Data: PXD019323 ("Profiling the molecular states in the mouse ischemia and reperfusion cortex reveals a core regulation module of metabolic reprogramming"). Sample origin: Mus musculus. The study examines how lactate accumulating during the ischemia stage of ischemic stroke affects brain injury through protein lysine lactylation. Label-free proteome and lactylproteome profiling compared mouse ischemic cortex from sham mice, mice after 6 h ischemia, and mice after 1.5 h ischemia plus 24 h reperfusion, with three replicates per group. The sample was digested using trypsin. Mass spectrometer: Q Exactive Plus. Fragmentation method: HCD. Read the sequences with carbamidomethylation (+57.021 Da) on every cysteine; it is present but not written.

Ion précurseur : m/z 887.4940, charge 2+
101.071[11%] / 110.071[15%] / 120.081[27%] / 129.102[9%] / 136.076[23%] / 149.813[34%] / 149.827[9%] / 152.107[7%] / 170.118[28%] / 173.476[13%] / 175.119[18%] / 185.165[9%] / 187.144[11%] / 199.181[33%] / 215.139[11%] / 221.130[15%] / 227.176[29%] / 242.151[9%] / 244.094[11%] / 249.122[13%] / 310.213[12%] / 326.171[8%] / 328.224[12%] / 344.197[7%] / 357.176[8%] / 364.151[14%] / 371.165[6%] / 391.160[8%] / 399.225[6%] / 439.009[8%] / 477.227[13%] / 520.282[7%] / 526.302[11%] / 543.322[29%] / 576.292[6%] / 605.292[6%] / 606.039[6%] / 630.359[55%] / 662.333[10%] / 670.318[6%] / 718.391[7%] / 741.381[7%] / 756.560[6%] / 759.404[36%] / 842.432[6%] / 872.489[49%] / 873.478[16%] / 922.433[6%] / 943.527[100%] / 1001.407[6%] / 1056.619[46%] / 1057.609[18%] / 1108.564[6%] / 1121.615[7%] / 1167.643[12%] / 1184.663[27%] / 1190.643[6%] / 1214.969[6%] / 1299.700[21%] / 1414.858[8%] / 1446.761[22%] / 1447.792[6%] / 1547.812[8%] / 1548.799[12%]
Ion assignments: y1 +R (175.119); y4 +PK[hydroxyisobutyryl]G (543.322); y5 +S (630.359); y6 +E (759.404); y7 +L (872.489); y8 +A (943.527); y9 +L (1056.619); y10 +Q (1184.663); y11 +D (1299.700); y12 +F (1446.761); y13 +T (1547.812); b2 +IL (227.176); b3 +T (328.224); y4-NH3 (526.302); y6-H2O (741.381); y10-NH3 (1167.643); b3-H2O (310.213); a2 (199.181); LT-CO internal (187.144); LT internal (215.139); TF-CO internal (221.130); QL internal (242.151); DQ internal (244.094); TF internal (249.122); DQL internal (357.176); TFD internal (364.151); FDQ internal (391.160); SPK[hydroxyisobutyryl] internal (399.225); imm Q (101.071); imm F (120.081)
Candidate peptides:
- ILTFDQLALESPK[hydroxyisobutyryl]GR: 0.90
Chemical formula: C80H132N20O25
Error: +3.5 ppm
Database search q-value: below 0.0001
Taxon: Mus musculus
Neutral mass: 1772.973 Da